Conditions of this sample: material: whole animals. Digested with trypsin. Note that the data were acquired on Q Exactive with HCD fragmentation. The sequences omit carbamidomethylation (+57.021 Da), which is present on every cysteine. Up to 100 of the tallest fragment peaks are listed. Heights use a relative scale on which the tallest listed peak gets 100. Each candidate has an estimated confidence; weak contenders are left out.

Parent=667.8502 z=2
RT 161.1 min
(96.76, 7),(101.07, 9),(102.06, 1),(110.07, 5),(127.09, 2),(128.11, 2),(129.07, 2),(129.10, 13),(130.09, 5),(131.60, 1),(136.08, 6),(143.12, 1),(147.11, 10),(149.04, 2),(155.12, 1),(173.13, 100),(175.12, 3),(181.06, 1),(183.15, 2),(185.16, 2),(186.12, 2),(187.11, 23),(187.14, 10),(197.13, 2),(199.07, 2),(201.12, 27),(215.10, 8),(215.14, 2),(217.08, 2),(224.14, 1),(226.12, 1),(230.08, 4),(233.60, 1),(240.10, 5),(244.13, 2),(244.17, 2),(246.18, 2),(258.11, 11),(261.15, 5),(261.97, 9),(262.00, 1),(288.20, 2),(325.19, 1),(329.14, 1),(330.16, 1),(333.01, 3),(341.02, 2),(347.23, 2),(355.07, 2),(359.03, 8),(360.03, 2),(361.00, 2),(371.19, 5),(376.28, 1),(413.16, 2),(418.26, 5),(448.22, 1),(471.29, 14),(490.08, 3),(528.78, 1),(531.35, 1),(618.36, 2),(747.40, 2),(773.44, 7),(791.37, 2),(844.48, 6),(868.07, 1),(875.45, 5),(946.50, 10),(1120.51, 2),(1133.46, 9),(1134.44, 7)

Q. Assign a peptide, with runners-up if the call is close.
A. SSTIAQEFPINK, probability 99%

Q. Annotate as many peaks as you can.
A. imm. Q at 101.07, imm. E at 102.06, y1-H2O at 129.10, y1-NH3 at 130.09, y1 at 147.11, y2-NH3 at 244.13, b3-H2O at 258.11, y2 at 261.15, b4-H2O at 371.19, y4 at 471.29, y5 at 618.36, y6 at 747.40, y7 at 875.45, y8 at 946.50